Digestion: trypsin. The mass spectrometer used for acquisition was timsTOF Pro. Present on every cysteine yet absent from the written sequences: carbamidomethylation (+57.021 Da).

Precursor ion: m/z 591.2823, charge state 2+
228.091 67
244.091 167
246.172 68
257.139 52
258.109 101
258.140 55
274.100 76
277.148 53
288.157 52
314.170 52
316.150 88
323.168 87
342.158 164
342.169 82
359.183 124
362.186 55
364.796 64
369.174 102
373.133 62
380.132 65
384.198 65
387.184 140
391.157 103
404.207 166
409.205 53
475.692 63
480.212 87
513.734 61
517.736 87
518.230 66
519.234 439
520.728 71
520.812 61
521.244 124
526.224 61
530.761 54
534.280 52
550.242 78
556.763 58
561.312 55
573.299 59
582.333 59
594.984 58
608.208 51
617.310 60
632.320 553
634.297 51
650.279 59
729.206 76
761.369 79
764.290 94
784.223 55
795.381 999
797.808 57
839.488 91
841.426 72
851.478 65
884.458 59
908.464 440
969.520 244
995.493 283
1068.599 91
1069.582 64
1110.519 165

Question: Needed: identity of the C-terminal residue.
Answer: Lysine, symbol K.

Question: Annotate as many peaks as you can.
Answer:
int DQ: 244.091
y_2-H2O: 258.140
b_3: 274.100
b_4-H2O: 369.174
int DQE: 373.133
b_4: 387.184
y_3: 404.207
y_4: 519.234
b_5: 550.242
y_5: 632.320
y_6: 795.381
y_7: 908.464
y_8: 995.493
y_9: 1110.519

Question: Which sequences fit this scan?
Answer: AN(+0.98)SLYIDQEK
Confidence in the match: 0.99
Runners-up: -

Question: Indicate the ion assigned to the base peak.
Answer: The peak at m/z 795.381 is the ion y_6, which here means the last 6 residues (YIDQEK), charge 1+.